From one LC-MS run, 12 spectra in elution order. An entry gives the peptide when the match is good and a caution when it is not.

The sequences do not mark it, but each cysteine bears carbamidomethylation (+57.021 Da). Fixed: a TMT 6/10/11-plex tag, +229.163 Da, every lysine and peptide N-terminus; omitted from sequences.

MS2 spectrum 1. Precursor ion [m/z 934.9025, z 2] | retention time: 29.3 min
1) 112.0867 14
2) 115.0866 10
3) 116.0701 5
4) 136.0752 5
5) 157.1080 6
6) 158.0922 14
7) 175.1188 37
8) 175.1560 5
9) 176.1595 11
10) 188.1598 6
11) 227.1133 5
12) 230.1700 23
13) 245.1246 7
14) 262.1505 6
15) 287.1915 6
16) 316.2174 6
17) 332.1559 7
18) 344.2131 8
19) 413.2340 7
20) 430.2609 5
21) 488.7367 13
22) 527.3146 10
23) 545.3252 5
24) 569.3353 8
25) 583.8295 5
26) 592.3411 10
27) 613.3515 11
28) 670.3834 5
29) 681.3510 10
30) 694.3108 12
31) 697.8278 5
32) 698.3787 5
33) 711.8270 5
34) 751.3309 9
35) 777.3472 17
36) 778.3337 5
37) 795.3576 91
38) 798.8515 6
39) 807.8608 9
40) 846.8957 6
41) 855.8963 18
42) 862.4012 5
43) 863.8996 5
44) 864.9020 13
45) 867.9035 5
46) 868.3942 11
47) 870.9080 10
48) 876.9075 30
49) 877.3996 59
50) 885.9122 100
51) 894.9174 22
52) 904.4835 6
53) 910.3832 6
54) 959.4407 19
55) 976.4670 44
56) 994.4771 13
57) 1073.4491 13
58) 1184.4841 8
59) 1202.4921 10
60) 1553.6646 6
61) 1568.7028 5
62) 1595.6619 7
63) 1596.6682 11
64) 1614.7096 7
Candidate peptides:
  GGS[+79.9663]REYDTGGGSSSSR - 0.99
Fragment assignments:
ion	m/z
y1	175.1188
y2	262.1505
y8	694.3108
y9	795.3576
y10	910.3832
y11	1073.4491
y12	1202.4921
b1	287.1915
b2	344.2131
y1-H2O	157.1080
y1-NH3	158.0922
y2-NH3	245.1246
y3-NH3	332.1559
y9-H2O	777.3472
y12-H2O	1184.4841
b3-H3PO4	413.2340
b4-H3PO4	569.3353
b5-H3PO4	698.3787
b7-H3PO4	976.4670
b13-H3PO4^2+	711.8270
b15-H3PO4^2+	798.8515
a2	316.2174
precursor-H3PO4^2+	885.9122
R-NH3 immonium	112.0867
Y immonium	136.0752
whole tag	230.1700

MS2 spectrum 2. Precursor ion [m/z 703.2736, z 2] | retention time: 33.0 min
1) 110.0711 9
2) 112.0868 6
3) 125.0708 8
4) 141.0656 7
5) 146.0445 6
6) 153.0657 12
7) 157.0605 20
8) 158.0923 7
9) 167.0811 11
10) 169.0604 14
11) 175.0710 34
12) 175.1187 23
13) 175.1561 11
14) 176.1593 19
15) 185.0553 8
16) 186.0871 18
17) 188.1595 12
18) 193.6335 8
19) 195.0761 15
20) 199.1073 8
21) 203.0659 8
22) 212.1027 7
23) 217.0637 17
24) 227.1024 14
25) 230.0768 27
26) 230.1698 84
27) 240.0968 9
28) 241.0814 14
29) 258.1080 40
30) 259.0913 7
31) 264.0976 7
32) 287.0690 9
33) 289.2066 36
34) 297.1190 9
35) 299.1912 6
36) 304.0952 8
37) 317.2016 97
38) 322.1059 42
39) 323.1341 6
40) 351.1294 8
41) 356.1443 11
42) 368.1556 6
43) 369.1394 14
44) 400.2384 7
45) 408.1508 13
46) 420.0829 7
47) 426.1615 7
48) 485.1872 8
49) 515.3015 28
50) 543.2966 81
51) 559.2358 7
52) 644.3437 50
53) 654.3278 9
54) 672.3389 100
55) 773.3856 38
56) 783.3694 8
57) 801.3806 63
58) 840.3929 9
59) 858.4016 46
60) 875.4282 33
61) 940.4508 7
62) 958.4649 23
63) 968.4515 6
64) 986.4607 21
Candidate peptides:
  SPEEEGQM[+15.9949]S[+79.9663]S - 0.85
  SPEEEGQM[+15.9949]SS[+79.9663] - 0.10
Same sequence; the site is what is uncertain.
Fragment assignments under the best match:
ion	m/z
y3	420.0829
b1	317.2016
b3	543.2966
b4	672.3389
b5	801.3806
b6	858.4016
b7	986.4607
y2-H3PO4	175.0710
y3-H3PO4	322.1059
b4-H2O	654.3278
b5-H2O	783.3694
b6-H2O	840.3929
b7-H2O	968.4515
a1	289.2066
a3	515.3015
a4	644.3437
a5	773.3856
a7	958.4649
internal-GQ-CO	158.0923
internal-GQ	186.0871
internal-PE-CO	199.1073
internal-PE	227.1024
internal-EE-H2O	241.0814
internal-EE	259.0913
internal-PEE	356.1443
internal-PEEE	485.1872
whole tag	230.1698

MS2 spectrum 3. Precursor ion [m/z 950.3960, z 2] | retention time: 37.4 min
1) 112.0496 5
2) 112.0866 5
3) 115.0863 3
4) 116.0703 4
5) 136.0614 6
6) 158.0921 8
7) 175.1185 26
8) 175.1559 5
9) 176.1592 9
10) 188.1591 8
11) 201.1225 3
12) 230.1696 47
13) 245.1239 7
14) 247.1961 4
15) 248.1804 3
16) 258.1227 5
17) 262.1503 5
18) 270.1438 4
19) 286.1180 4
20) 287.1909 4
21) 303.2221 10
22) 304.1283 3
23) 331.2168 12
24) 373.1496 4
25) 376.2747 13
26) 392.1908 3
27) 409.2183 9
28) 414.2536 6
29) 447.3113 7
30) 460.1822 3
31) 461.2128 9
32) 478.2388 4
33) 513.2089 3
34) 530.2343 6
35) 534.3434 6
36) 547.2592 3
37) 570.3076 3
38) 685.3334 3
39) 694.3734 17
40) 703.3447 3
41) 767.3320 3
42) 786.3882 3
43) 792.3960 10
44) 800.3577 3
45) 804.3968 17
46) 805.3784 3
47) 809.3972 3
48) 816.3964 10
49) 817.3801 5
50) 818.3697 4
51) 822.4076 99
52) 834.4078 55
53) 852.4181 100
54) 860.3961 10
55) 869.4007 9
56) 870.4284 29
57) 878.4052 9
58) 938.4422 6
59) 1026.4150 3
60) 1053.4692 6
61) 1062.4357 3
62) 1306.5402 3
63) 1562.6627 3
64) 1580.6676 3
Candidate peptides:
  TM[+15.9949]SS[+79.9663]DDEDCSAK - 0.45
  TM[+15.9949]S[+79.9663]SDDEDCSAK - 0.40
Same sequence; the site is what is uncertain.
Fragment assignments under the best match:
ion	m/z
y1	376.2747
y2	447.3113
y3	534.3434
y4	694.3734
y5	809.3972
y6	938.4422
y7	1053.4692
b1	331.2168
y6-NH3^2+	461.2128
b2-CH4SO	414.2536
a1	303.2221
whole tag	230.1696

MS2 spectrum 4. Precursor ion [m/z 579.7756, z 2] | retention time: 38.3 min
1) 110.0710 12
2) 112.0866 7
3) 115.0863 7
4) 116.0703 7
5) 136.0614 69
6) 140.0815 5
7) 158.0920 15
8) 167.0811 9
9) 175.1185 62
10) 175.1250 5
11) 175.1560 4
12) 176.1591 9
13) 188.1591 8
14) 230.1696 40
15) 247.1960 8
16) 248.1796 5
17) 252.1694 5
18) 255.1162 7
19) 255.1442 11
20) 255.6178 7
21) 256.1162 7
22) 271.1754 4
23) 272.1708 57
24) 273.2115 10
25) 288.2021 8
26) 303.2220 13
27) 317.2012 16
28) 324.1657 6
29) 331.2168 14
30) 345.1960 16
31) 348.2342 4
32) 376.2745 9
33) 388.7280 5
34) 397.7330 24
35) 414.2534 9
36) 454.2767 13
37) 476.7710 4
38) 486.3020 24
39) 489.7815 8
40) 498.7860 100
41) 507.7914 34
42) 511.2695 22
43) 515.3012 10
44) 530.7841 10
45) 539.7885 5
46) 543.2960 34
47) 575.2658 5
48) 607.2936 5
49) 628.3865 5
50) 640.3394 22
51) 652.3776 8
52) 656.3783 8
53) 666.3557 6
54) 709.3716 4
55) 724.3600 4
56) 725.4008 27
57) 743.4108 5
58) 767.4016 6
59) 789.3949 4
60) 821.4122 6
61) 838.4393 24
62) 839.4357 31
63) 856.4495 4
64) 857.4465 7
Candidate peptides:
  TM[+15.9949]ELS[+79.9663]PR - 0.99
Fragment assignments:
ion	m/z
y1	175.1185
y2	272.1708
b1	331.2168
b3	607.2936
y1-NH3	158.0920
y2-NH3	255.1442
y4-H3PO4	454.2767
b2-CH4SO	414.2534
b3-CH4SO	543.2960
b4-CH4SO	656.3783
b5-H3PO4	789.3949
a1	303.2220
precursor-H3PO4^2+	530.7841
R-NH3 immonium	112.0866
whole tag	230.1696

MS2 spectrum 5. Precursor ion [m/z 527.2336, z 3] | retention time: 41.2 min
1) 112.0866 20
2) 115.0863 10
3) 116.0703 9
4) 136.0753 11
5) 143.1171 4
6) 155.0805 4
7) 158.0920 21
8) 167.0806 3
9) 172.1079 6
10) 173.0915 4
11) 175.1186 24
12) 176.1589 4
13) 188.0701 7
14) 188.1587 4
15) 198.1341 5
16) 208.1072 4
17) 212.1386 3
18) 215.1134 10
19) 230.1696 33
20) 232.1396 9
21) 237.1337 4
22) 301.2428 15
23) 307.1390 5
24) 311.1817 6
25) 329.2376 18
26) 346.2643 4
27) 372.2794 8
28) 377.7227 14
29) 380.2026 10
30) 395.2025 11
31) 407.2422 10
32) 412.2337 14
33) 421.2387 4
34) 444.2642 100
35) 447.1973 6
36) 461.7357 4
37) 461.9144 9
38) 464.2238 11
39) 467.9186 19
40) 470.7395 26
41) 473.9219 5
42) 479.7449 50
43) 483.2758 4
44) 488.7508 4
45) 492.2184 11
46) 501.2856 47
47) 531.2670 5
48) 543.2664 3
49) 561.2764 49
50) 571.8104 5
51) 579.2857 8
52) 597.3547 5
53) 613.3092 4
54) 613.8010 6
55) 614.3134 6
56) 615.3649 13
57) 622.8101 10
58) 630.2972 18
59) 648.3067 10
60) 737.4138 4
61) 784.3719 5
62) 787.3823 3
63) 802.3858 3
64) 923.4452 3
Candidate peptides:
  VDGPRS[+79.9663]PS[+79.9663]YGR - 0.99
Fragment assignments:
ion	m/z
y1	175.1186
y2	232.1396
y3	395.2025
b1	329.2376
b2	444.2642
b3	501.2856
b5^2+	377.7227
y1-NH3	158.0920
y2-NH3	215.1134
y4-H3PO4	464.2238
y5-H3PO4	561.2764
b3-H2O	483.2758
b5-NH3	737.4138
b6-H3PO4^2+	412.2337
a1	301.2428
internal-GP	155.0805
internal-GPR	311.1817
R-NH3 immonium	112.0866
Y immonium	136.0753
whole tag	230.1696

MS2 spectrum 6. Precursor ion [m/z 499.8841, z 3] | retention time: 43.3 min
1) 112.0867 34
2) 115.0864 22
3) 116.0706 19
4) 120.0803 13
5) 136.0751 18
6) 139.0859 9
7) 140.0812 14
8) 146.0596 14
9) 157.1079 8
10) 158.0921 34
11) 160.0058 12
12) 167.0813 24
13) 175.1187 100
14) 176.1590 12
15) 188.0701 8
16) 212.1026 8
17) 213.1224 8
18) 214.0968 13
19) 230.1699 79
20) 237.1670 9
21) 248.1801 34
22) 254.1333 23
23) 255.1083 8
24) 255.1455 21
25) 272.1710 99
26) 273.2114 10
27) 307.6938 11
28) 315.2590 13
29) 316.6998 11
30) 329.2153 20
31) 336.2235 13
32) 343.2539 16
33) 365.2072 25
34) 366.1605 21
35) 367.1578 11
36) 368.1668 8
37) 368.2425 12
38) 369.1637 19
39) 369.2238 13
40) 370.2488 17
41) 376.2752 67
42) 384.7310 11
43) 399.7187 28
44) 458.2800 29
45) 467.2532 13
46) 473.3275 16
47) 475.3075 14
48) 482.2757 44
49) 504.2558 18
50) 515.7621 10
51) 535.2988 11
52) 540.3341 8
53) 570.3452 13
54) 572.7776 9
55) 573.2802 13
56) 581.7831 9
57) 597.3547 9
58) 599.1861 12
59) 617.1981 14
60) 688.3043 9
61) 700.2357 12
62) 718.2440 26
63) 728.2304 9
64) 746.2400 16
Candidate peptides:
  IDRDS[+79.9663]YS[+79.9663]PR - 0.98
Fragment assignments:
ion	m/z
y1	175.1187
y2	272.1710
b1	343.2539
b2	458.2800
b3^2+	307.6938
b4^2+	365.2072
y1-H2O	157.1079
y1-NH3	158.0921
y2-NH3	255.1455
y4-H3PO4	504.2558
b3-NH3	597.3547
b5-H3PO4^2+	399.7187
a1	315.2590
R-NH3 immonium	112.0867
Y immonium	136.0751
whole tag	230.1699

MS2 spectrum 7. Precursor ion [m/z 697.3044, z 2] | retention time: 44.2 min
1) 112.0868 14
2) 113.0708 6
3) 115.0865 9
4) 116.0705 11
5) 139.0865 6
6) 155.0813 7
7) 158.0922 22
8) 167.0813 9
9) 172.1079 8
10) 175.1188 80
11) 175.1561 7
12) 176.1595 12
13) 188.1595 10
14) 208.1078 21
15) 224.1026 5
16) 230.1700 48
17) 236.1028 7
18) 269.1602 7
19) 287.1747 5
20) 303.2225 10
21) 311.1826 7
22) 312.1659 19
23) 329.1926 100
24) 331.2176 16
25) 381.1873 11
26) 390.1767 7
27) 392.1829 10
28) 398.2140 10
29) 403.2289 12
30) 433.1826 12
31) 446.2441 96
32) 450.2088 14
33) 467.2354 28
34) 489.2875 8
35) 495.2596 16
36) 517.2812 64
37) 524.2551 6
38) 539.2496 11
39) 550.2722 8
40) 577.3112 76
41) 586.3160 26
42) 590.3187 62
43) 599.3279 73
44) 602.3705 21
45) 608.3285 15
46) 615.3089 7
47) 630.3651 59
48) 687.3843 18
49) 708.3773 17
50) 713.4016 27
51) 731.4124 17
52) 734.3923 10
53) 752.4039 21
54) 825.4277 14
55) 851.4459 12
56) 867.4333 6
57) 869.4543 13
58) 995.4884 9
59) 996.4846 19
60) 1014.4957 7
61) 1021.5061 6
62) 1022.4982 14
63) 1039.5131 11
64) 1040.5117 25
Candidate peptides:
  TDALTS[+79.9663]S[+79.9663]PGR - 0.90
  TDALT[+79.9663]SS[+79.9663]PGR - 0.10
Same sequence; the site is what is uncertain.
Fragment assignments under the best match:
ion	m/z
y1	175.1188
y3	329.1926
b1	331.2176
b2	446.2441
b3	517.2812
b4	630.3651
b5	731.4124
y1-NH3	158.0922
y3-H2O	311.1826
y3-NH3	312.1659
y4-H3PO4	398.2140
y7-H3PO4^2+	390.1767
b5-H2O	713.4016
a1	303.2225
a3	489.2875
a4	602.3705
R-NH3 immonium	112.0868
whole tag	230.1700

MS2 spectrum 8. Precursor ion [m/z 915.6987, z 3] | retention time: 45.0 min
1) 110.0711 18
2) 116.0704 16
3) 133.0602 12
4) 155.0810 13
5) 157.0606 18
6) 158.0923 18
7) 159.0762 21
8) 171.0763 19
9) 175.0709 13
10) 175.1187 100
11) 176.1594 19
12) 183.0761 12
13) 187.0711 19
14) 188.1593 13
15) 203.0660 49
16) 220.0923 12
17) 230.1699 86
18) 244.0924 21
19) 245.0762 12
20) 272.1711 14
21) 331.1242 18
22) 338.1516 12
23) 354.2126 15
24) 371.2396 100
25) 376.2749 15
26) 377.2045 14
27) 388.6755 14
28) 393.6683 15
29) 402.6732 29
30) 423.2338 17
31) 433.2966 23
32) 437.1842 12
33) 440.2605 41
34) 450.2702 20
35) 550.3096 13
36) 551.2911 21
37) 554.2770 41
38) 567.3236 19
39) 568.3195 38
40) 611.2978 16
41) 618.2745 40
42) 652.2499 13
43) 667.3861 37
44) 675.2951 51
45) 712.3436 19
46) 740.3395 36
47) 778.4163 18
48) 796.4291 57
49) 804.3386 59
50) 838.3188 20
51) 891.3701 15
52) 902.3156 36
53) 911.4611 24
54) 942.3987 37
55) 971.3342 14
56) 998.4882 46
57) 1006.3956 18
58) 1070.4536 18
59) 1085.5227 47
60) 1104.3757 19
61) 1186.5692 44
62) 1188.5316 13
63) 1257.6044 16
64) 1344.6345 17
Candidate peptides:
  M[+15.9949]GS[+79.9663]DGESDQASATSSDEVQS[+79.9663]PVR - 0.99
Fragment assignments:
ion	m/z
y1	175.1187
y3	371.2396
b1	377.2045
b6	902.3156
b8	1104.3757
y1-NH3	158.0923
y3-NH3	354.2126
y4-H3PO4	440.2605
y5-H3PO4	568.3195
y6-H3PO4	667.3861
y7-H3PO4	796.4291
y8-H3PO4	911.4611
y9-H3PO4	998.4882
y10-H3PO4	1085.5227
y11-H3PO4	1186.5692
y12-H3PO4	1257.6044
y13-H3PO4	1344.6345
b4-H3PO4	618.2745
b4-CH4SO	652.2499
b5-H3PO4	675.2951
b6-H3PO4	804.3386
b6-CH4SO	838.3188
b7-H3PO4	891.3701
b7-H2O	971.3342
b8-H3PO4	1006.3956
internal-SS-H2O	157.0606
internal-AS	159.0762
internal-SS	175.0709
internal-GE	187.0711
internal-SD	203.0660
internal-DQ	244.0924
internal-DE	245.0762
internal-SDQ	331.1242
whole tag	230.1699

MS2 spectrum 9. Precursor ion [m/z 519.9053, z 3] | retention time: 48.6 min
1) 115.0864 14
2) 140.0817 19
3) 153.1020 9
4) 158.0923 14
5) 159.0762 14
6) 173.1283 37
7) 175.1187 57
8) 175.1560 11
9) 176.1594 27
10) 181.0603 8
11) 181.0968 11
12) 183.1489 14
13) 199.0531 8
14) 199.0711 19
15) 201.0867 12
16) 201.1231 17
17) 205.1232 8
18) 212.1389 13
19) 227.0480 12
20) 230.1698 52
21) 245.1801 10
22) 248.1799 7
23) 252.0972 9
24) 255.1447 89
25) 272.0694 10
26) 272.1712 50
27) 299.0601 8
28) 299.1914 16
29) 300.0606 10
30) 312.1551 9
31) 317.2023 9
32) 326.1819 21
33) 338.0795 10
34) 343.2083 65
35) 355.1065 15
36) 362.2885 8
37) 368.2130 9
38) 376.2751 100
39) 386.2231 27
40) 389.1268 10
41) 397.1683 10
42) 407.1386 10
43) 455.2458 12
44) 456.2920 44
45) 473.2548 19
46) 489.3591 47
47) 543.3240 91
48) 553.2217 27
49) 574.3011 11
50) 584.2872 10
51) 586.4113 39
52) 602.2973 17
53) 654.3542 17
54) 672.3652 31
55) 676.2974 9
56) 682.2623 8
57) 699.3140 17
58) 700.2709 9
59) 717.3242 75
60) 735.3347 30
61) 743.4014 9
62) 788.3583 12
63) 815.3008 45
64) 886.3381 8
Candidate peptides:
  SS[+79.9663]SEDAESLAPR - 0.55
  S[+79.9663]SSEDAESLAPR - 0.40
Same sequence; the site is what is uncertain.
Fragment assignments under the best match:
ion	m/z
y1	175.1187
y2	272.1712
y3	343.2083
y4	456.2920
y5	543.3240
y6	672.3652
y7	743.4014
b1	317.2023
b4	700.2709
b5	815.3008
b6	886.3381
y1-NH3	158.0923
y2-NH3	255.1447
y3-NH3	326.1819
y6-H2O	654.3542
b2-H3PO4	386.2231
b3-H3PO4	473.2548
b3-H2O	553.2217
b4-H3PO4	602.2973
b4-H2O	682.2623
b5-H3PO4	717.3242
b6-H3PO4	788.3583
internal-SL-CO	173.1283
internal-AE	201.0867
internal-SL	201.1231
whole tag	230.1698

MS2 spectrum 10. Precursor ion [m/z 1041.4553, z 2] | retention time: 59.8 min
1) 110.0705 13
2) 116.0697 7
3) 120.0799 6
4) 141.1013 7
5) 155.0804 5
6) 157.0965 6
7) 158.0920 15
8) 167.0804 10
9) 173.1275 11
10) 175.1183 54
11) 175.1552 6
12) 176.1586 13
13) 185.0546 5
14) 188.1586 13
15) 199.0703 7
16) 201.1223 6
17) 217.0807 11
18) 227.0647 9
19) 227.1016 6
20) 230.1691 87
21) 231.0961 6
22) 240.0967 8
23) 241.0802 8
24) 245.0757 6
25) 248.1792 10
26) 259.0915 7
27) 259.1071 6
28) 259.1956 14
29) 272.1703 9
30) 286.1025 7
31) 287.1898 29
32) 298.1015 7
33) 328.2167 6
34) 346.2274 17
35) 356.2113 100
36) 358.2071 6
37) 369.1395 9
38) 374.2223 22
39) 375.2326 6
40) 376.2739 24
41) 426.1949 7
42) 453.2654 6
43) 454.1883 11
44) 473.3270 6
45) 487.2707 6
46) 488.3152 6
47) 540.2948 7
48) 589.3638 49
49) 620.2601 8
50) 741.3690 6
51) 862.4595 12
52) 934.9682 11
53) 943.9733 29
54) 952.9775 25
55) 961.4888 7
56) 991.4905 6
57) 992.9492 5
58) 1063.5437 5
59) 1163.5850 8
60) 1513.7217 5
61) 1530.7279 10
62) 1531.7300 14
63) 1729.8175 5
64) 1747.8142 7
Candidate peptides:
  GS[+79.9663]PSGGS[+79.9663]TAEASDTLSIR - 0.55
  GS[+79.9663]PSGGST[+79.9663]AEASDTLSIR - 0.30
  GS[+79.9663]PS[+79.9663]GGSTAEASDTLSIR - 0.10
Same sequence; the site is what is uncertain.
Fragment assignments under the best match:
ion	m/z
y1	175.1183
y3	375.2326
y4	488.3152
y5	589.3638
y8	862.4595
y11	1163.5850
b1	287.1898
b2	454.1883
y1-NH3	158.0920
y3-NH3	358.2071
y16-H3PO4	1530.7279
b2-H3PO4	356.2113
b3-H3PO4	453.2654
b4-H3PO4	540.2948
b4-H2O	620.2601
a1	259.1956
a2	426.1949
internal-LS-CO	173.1275
internal-DT-H2O	199.0703
internal-LS	201.1223
internal-DT	217.0807
whole tag	230.1691
y16-H3PO4 isotope	1531.7300

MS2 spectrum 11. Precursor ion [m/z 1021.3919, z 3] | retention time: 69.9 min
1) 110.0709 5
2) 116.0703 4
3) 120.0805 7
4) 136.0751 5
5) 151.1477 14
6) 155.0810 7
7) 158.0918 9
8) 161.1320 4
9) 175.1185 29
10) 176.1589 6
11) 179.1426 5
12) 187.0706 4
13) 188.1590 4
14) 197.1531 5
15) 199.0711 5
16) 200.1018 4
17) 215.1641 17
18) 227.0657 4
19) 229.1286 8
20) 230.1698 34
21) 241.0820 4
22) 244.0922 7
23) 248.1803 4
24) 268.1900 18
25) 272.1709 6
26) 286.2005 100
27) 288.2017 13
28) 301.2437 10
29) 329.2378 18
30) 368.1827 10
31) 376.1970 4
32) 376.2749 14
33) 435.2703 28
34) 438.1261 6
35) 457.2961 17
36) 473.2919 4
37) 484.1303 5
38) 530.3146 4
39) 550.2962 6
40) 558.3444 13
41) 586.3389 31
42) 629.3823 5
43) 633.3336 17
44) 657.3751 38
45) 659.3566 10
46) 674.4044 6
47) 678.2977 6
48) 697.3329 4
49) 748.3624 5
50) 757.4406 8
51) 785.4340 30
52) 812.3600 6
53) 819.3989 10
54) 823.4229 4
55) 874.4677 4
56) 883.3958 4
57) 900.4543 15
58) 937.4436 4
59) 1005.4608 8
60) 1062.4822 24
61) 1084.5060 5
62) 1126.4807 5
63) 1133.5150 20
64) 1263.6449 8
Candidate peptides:
  VQEAQDS[+79.9663]DSDS[+79.9663]EGGAAGGEADM[+15.9949]DFLR - 0.40
  VQEAQDS[+79.9663]DS[+79.9663]DSEGGAAGGEADM[+15.9949]DFLR - 0.35
  VQEAQDSDS[+79.9663]DS[+79.9663]EGGAAGGEADM[+15.9949]DFLR - 0.15
Same sequence; the site is what is uncertain.
Fragment assignments under the best match:
ion	m/z
y1	175.1185
y2	288.2017
y3	435.2703
y4	550.2962
y5	697.3329
y6	812.3600
y7	883.3958
y10	1126.4807
b1	329.2378
b2	457.2961
b3	586.3389
b4	657.3751
b5	785.4340
b6	900.4543
y1-NH3	158.0918
y5-CH4SO	633.3336
y6-CH4SO	748.3624
y7-CH4SO	819.3989
y9-CH4SO	1005.4608
y10-CH4SO	1062.4822
y11-CH4SO	1133.5150
b8-H3PO4	1084.5060
a1	301.2437
a3	558.3444
a4	629.3823
a5	757.4406
internal-GAA	200.1018
internal-EGG	244.0922
F immonium	120.0805
whole tag	230.1698

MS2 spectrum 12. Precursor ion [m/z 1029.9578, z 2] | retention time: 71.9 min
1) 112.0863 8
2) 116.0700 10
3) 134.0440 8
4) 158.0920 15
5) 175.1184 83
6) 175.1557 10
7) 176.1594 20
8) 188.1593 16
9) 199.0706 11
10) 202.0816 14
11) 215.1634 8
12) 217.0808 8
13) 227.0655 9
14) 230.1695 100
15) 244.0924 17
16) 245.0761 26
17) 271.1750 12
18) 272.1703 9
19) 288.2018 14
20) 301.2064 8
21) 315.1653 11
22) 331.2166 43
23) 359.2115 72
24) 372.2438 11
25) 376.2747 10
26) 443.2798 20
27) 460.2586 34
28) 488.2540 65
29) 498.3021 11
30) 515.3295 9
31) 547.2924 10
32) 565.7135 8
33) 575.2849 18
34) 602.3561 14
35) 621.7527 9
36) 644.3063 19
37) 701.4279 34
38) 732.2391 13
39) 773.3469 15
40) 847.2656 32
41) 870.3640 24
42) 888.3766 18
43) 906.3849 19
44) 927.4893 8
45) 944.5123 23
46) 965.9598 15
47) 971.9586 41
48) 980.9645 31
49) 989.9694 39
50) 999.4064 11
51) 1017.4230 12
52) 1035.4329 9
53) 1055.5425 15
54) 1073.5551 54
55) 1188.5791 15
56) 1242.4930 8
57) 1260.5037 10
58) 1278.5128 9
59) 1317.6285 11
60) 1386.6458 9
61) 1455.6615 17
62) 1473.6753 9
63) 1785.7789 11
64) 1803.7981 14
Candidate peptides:
  EESS[+79.9663]EDENEVSNILR - 0.99
Fragment assignments:
ion	m/z
y1	175.1184
y2	288.2018
y4	515.3295
y5	602.3561
y6	701.4279
y8	944.5123
y9	1073.5551
y10	1188.5791
y11	1317.6285
b1	359.2115
b2	488.2540
b3	575.2849
y1-NH3	158.0920
y2-NH3	271.1750
y4-NH3	498.3021
y8-NH3	927.4893
y9-H2O	1055.5425
y12-H3PO4	1386.6458
y13-H3PO4	1473.6753
b4-H3PO4	644.3063
b5-H3PO4	773.3469
b6-H3PO4	888.3766
b7-H3PO4	1017.4230
b9-H3PO4	1260.5037
a1	331.2166
a2	460.2586
a3	547.2924
precursor-H3PO4^2+	980.9645
internal-ES-H2O	199.0706
internal-SN	202.0816
internal-ES	217.0808
internal-ED-H2O	227.0655
internal-EN	244.0924
internal-ED	245.0761
internal-SNI	315.1653
R-NH3 immonium	112.0863
whole tag	230.1695

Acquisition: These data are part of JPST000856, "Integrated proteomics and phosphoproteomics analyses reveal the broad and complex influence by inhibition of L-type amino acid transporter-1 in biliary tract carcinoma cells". Source organism: Homo sapiens. Cells treated with JPH203 for 1 day; proteins digested, TMT-labelled, phosphopeptides enriched by immobilized metal affinity chromatography (IMAC) or whole proteome analysed; fractionated; LC-MS/MS on Q Exactive with MS2-based TMT quantitation. Sample details: strain: KKU-100; material: biliary tract cancer cells; extract: IMAC phosphopeptide enrichment. Proteolysis was carried out with trypsin. Measurements were performed with Q Exactive as the instrument.